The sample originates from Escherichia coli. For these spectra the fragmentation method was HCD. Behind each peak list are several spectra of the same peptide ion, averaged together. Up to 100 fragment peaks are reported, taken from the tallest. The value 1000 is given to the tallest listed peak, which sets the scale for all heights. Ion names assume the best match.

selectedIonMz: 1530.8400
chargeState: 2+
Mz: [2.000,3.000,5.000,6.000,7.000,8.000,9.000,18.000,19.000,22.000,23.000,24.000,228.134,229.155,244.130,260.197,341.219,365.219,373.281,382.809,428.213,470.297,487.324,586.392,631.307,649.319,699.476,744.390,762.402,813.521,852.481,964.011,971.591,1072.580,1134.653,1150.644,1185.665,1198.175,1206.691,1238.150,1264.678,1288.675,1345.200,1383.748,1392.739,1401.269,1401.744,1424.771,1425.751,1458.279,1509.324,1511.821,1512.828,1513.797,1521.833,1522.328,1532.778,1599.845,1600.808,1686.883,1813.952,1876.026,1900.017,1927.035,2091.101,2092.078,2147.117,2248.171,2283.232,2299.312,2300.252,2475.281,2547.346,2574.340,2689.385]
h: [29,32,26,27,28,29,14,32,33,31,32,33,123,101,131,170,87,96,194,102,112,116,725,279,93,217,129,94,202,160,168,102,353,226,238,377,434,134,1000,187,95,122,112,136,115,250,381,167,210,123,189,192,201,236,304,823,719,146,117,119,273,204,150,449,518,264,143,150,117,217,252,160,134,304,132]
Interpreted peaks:
260.197 y2
373.281 y3
487.324 y4
586.392 y5
699.476 y6
813.521 y7
971.591 y9
1134.653 y10
1876.026 y17
1206.691 y22++
1424.771 y26++
649.319 b6
762.402 b7
1072.580 b10
1185.665 b11
1511.821 b14
1813.952 b17
1927.035 b18
964.011 b18++
2147.117 b20
2248.171 b21
2475.281 b23
1238.150 b23++
2574.340 b24
470.297 y4-NH3
1198.175 y22-NH3++
631.307 b6-H2O
744.390 b7-H2O
1392.739 b26-NH3++
1521.833 parent-H2O++
1522.328 parent-NH3++
228.134 int. NL
341.219 int. NLL
1512.828 b14 iso1
Proposed peptide: VIGYTDLPGRLPTQSSQLYGTNLVNLLK
Probability correct: 0.99
PTMs: none
Chemical formula: C138H226N36O42
Matched intensity: 59%
Bond coverage: 16 of 27
Species: Escherichia coli
Order not fixed by the main ion series: V1-I2, G3-D6, P8-R10, P12-Q14, S15-Q17, L27-K28